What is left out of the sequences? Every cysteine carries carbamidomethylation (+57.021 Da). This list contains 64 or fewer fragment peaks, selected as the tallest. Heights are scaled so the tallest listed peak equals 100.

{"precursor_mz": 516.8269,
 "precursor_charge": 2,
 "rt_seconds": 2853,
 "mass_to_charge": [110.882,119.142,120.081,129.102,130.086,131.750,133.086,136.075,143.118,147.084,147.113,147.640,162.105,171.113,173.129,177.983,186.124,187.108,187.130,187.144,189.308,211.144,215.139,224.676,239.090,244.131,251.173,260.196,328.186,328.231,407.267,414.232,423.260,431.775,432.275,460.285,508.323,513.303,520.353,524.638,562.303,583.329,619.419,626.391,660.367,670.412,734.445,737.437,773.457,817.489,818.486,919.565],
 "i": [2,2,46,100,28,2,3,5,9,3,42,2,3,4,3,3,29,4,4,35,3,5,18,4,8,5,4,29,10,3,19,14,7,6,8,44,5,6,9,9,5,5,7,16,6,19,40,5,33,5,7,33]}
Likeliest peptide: LGKDVLFLK, 0.99
PTMs: none
Elemental formula: C50H85N11O12
Calculated mass: 1031.6379 Da
Error: +1.3 ppm
Share of listed intensity explained: 74%
Measured neutral mass: 1031.639 Da
Residues the ladder does not order: none
Annotated peaks:
y1-H2O 129.102
imm F 120.081
y8++ 460.285
y1 147.113
y6 734.445
b7 773.457
y8 919.565
y2 260.196
GK internal 186.124
y1-NH3 130.086
y3 407.267
b6 626.391
b4 414.232
DVL internal 328.186
y4 520.353
a2 143.118
y7-NH3++ 423.260
y5 619.419
y7++ 431.775
b5 513.303
KD internal 244.131
b2 171.113

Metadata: The sample derives from Homo sapiens. Ion dissociation was performed by HCD.